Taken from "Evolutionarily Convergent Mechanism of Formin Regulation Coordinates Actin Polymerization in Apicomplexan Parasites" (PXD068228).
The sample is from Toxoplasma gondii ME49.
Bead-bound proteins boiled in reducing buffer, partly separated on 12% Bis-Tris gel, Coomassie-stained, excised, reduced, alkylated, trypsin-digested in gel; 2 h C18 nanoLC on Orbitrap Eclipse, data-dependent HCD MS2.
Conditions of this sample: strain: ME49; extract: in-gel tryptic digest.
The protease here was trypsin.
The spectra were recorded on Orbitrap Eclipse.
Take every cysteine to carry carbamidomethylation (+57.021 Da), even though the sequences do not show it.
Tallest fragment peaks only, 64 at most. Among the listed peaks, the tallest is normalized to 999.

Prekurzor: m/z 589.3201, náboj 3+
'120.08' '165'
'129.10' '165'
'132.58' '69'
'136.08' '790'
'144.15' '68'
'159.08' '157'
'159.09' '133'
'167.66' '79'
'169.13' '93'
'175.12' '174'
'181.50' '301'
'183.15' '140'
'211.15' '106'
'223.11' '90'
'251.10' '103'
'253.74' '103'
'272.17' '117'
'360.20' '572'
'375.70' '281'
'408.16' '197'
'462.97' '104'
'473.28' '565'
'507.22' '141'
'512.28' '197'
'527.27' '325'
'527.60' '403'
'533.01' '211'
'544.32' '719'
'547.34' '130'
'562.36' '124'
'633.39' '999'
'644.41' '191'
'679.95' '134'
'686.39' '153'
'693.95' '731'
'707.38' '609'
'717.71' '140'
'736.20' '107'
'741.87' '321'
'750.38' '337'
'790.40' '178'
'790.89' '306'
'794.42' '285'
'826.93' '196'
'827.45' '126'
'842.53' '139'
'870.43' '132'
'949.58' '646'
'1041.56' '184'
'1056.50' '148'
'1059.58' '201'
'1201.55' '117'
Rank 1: IPIKLEDYSYALGQR
Assignment confidence: near certain, 99%
Chemical formula: C81H128N20O24; Bond coverage: 9 of 14; From protein: Domain K-type RNA binding proteins family protein (TGME49_235930, A0A125YQ54); Observed mass: 1764.938 Da; Stretches of unproven order: I3-L5, E6-Y8, G13-Q14
Peaks accounted for:
y1+: 175.12
y3+: 360.20
y4+: 473.28
y5+: 544.32
y6+: 707.38
y7+: 794.42
y10+: 1201.55
y14++: 826.93
b2+: 211.15
b9+: 1059.58
b9-H2O+: 1041.56
a2+: 183.15
imm. Y: 136.08